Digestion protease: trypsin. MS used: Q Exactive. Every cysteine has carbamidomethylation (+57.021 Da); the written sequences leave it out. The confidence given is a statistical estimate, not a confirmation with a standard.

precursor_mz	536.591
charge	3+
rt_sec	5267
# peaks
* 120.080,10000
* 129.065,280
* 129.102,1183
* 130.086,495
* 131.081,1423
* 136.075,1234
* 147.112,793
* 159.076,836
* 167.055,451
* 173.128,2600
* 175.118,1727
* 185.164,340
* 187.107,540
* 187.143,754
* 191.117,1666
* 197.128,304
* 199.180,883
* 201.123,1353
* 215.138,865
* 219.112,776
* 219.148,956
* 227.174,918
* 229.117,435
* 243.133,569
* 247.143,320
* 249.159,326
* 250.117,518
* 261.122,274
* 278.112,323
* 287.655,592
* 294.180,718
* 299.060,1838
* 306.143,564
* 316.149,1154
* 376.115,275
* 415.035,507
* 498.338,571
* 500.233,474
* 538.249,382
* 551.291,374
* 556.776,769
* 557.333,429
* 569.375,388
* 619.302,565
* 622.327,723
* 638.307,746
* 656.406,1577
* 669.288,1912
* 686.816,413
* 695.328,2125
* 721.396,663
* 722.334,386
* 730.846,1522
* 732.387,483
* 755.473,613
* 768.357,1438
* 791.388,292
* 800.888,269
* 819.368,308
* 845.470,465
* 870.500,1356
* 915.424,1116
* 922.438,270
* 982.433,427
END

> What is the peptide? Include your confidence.
FANYLYFDRQDR
Probability correct: 99%

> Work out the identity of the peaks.
120.08 (imm F), 136.08 (imm Y), 175.12 (y1), 191.12 (a2), 219.11 (b2), 287.66 (y4^2), 500.23 (y7^2), 556.78 (y8^2), 638.31 (y9^2), 686.82 (y10-17^2), 695.33 (y10^2), 722.33 (y11-17^2), 730.85 (y11^2), 819.37 (y6-17), 982.43 (y7-17)

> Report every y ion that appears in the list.
y1, y4, y7, y8, y9, y10 and y11.

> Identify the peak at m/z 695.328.
The ion y10^2 gives the peak at m/z 695.328; it corresponds to the last 10 residues (NYLYFDRQDR), charge 2+.

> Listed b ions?
b2.